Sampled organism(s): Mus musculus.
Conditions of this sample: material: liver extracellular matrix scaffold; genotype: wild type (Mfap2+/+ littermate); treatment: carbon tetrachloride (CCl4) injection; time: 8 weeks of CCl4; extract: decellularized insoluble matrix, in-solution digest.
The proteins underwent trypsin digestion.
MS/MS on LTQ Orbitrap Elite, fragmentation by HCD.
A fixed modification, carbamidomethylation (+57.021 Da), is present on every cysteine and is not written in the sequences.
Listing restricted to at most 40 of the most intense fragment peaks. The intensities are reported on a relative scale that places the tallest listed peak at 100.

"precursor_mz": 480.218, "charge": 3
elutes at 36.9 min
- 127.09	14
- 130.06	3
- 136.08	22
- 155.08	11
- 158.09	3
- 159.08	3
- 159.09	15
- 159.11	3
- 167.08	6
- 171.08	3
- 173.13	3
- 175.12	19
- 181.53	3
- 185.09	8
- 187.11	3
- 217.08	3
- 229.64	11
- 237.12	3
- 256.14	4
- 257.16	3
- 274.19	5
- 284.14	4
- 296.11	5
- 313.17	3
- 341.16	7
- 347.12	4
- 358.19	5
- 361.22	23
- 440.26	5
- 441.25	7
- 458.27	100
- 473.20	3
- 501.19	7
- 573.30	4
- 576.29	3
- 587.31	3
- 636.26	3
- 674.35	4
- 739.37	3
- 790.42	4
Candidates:
1. GPWCYTTDPSVR	99%
Backbone bonds with an ion: 9 of 11 | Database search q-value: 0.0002 | From protein: Plasminogen (Plg, P20918) | Location: 434-445 | Protein's organism: Mus musculus | Neutral mass: 1437.632 Da | Residues whose order the peaks leave open: G1-P2, Y5-T6
Fragment annotation:
- 127.09	14 [a2]
- 130.06	3 [n/a]
- 136.08	22 [imm Y]
- 155.08	11 [b2]
- 158.09	3 [y1-NH3]
- 159.08	3 [n/a]
- 159.09	15 [imm W]
- 159.11	3 [internal-SV-CO]
- 167.08	6 [internal-PS-H2O]
- 171.08	3 [n/a]
- 173.13	3 [n/a]
- 175.12	19 [y1]
- 181.53	3 [n/a]
- 185.09	8 [internal-PS]
- 187.11	3 [internal-SV]
- 217.08	3 [internal-TD]
- 229.64	11 [y4^2]
- 237.12	3 [n/a]
- 256.14	4 [internal-PW-CO]
- 257.16	3 [y2-NH3]
- 274.19	5 [y2]
- 284.14	4 [internal-PW]
- 296.11	5 [n/a]
- 313.17	3 [a3]
- 341.16	7 [b3]
- 347.12	4 [internal-WC]
- 358.19	5 [n/a]
- 361.22	23 [y3]
- 440.26	5 [y4-H2O]
- 441.25	7 [y4-NH3]
- 458.27	100 [y4]
- 473.20	3 [a4]
- 501.19	7 [b4]
- 573.30	4 [y5]
- 576.29	3 [n/a]
- 587.31	3 [n/a]
- 636.26	3 [n/a]
- 674.35	4 [y6]
- 739.37	3 [n/a]
- 790.42	4 [n/a]